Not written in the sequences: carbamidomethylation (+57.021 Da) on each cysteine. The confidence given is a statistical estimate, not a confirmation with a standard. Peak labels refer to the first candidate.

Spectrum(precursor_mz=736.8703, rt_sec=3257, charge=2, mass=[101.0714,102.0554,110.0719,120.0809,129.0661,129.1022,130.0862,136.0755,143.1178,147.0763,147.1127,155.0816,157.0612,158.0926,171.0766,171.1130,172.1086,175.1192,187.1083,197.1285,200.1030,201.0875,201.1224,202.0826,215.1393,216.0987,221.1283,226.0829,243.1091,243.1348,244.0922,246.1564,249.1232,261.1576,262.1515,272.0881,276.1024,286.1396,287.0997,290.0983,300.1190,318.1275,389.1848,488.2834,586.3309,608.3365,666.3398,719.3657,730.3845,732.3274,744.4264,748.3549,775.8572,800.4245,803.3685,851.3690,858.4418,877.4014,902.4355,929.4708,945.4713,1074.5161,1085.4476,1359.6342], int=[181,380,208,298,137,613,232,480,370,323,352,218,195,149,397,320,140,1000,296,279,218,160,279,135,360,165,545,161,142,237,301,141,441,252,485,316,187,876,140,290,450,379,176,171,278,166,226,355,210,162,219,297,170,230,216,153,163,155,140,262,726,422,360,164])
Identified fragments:
175.12	y(1)
246.16	y(2)
488.28	y(4)
730.38	y(6)
858.44	y(7)
945.47	y(8)
1074.52	y(9)
171.11	b(2)
286.14	b(3)
158.09	y(1)-NH3
143.12	a(2)
101.07	imm Q
102.06	imm E
Match: IGDLESQNQELAR
Probability: 99%
PTMs: none
Chemical formula: C60H101N19O24
Precursor error: -0.4 ppm
Explained intensity: 27%
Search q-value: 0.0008
Order not shown by the fragments: I1-G2, N8-Q9, E10-L11

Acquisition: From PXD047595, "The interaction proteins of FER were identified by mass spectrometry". The sample was prepared from Arabidopsis thaliana. Experimental condition: genotype: FER-GFP transgenic; treatment: FER-GFP pull-down. Digestion was done with trypsin. Acquisition: HCD on Q Exactive Plus.